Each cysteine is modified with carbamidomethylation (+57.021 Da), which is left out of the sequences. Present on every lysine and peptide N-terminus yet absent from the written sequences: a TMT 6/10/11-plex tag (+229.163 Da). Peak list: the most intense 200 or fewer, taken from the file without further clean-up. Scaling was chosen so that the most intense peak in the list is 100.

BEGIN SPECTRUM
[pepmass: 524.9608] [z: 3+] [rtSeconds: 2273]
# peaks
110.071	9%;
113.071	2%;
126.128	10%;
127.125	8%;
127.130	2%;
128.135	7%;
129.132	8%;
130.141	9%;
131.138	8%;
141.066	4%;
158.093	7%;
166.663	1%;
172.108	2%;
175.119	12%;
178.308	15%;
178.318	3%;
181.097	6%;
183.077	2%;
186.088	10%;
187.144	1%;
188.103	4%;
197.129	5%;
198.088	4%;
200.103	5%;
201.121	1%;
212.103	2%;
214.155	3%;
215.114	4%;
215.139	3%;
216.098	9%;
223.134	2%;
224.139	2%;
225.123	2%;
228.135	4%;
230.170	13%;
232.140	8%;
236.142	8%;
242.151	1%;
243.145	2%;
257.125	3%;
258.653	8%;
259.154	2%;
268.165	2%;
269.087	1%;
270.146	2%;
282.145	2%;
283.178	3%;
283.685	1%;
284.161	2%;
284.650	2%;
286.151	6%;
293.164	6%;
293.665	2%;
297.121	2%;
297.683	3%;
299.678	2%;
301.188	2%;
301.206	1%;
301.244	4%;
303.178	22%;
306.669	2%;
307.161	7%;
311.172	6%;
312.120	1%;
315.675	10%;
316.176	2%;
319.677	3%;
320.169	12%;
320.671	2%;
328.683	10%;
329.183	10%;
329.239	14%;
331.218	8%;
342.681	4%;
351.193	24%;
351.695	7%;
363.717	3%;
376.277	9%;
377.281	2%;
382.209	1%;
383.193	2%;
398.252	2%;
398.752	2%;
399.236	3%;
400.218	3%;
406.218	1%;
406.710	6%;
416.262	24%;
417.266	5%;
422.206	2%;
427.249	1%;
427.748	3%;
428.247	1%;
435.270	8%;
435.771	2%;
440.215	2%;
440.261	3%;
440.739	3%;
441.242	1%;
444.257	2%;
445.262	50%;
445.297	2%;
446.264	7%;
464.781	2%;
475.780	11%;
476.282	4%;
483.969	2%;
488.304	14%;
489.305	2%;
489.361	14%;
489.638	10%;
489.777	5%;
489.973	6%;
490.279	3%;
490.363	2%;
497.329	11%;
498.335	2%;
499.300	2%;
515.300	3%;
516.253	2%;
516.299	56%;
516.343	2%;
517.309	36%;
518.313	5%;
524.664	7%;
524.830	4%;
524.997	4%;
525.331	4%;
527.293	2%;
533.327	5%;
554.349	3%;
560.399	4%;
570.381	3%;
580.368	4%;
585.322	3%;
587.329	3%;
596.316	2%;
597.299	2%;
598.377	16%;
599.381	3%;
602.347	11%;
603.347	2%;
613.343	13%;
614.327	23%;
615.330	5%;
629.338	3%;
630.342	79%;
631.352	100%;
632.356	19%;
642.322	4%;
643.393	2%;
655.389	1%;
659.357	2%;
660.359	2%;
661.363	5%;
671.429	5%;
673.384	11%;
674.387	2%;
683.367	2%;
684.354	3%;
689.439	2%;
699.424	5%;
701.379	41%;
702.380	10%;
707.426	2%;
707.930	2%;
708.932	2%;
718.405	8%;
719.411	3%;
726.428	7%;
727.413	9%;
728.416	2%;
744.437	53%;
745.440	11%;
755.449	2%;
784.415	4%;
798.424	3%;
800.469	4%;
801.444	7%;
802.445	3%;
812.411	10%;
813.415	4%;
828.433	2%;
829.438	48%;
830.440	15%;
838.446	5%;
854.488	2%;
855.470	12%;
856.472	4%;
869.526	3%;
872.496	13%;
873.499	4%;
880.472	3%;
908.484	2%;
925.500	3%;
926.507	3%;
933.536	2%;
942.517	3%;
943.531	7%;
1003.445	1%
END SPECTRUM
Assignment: TNANAQINTLAGR
Confidence: 0.99
Other candidates: none close
Formula: C62[13C]4H114N21[15N]O22; Monoisotopic mass: 1571.8583 Da; Backbone bonds with an ion: 12 of 12; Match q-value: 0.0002; Order not fixed by the main ion series: none
Interpreted peaks: [(631.352, "y6+"), (630.342, "b4+"), (516.299, "b3+"), (744.437, "y7+"), (445.262, "b2+"), (829.438, "b6+"), (701.379, "b5+"), (517.309, "y5+"), (416.262, "y4+"), (614.327, "y6-NH3+"), (303.178, "y3+"), (632.356, "y6+ isotope"), (830.440, "b6+ isotope"), (488.304, "a3+"), (872.496, "y8+"), (613.343, "y6-H2O+"), (230.170, "intact tag"), (175.119, "y1+"), (855.470, "y8-NH3+"), (745.440, "y7+ isotope"), (673.384, "a5+"), (602.347, "a4+"), (329.183, "int(INT)"), (126.128, "tag reporter"), (812.411, "b6-NH3+"), (702.380, "b5+ isotope"), (186.088, "int(NA)"), (130.141, "tag reporter"), (216.098, "int(NT)"), (727.413, "y7-NH3+"), (129.132, "tag reporter"), (331.218, "b1+"), (131.138, "tag reporter"), (232.140, "y2+"), (127.125, "tag reporter"), (158.093, "y1-NH3+"), (801.444, "a6+"), (943.531, "y9+"), (726.428, "y7-H2O+"), (446.264, "b2+ isotope"), (128.135, "tag reporter"), (286.151, "y3-NH3+"), (311.172, "int(INT-H2O)"), (197.129, "int(TL-H2O)"), (200.103, "int(AQ)"), (615.330, "y6-NH3+ isotope"), (417.266, "y4+ isotope"), (518.313, "y5+ isotope"), (215.114, "y2-NH3+"), (856.472, "y8-NH3+ isotope"), (228.135, "int(IN)"), (198.088, "int(NT-H2O)"), (873.499, "y8+ isotope"), (813.415, "b6-NH3+ isotope"), (188.103, "int(NT-CO)"), (802.445, "a6+ isotope"), (942.517, "b7+"), (684.354, "b5-NH3+"), (257.125, "int(ANA)"), (214.155, "int(QI-CO)"), (427.748, "y8-H2O++"), (400.218, "int(NTLA)"), (215.139, "int(TL)"), (926.507, "y9-NH3+"), (399.236, "y4-NH3+"), (363.717, "y7-H2O++"), (925.500, "b7-NH3+"), (854.488, "y8-H2O+"), (728.416, "y7-NH3+ isotope"), (674.387, "a5+ isotope"), (489.305, "a3+ isotope"), (398.252, "y4-H2O+"), (499.300, "y5-H2O+"), (683.367, "b5-H2O+"), (603.347, "a4+ isotope"), (172.108, "int(AQ-CO)"), (127.130, "tag reporter"), (242.151, "int(QI)"), (427.249, "b2-H2O+"), (428.247, "y8-H2O++ isotope"), (187.144, "int(TL-CO)")]

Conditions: The origin of the sample is Arabidopsis thaliana. The sample: strain: Col-4; material: seedlings; genotype: wild type; medium: half-strength Murashige and Skoog, 1% sucrose, agar; fraction: 5. Digest: trypsin. Mass spectrometer Orbitrap Fusion Lumos, fragmentation HCD.